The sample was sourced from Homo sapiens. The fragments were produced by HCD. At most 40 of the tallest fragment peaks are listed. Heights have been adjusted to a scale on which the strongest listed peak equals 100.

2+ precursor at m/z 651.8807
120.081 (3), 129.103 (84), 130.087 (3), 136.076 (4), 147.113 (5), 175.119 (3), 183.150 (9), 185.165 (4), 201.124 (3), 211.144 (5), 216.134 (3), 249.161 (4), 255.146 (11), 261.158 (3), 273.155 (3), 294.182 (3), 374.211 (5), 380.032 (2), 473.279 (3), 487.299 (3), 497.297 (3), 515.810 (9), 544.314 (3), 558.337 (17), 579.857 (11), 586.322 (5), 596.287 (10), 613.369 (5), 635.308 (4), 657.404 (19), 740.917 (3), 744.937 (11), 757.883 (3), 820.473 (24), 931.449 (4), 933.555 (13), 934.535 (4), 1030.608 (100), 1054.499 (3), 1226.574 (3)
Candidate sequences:
  [Carbamyl]-TKPLYVALAQR (99%)
Modified residues: carbamylation on the N-terminus; Formula: C59H99N17O16; Precursor error: +1.0 ppm; Share of listed intensity explained: 58%; Precursor neutral mass: 1301.747 Da; Order taken from the database: A9-Q10
Ions assigned:
136.076,imm Y
175.119,y1
183.150,int PL-CO
211.144,int PL
255.146,b2-H2O
273.155,b2
374.211,y3
473.279,int PLYV
487.299,y4
515.810,y9 2+
544.314,int PLYVA
558.337,y5
579.857,y10 2+
657.404,y6
820.473,y7
933.555,y8
1030.608,y9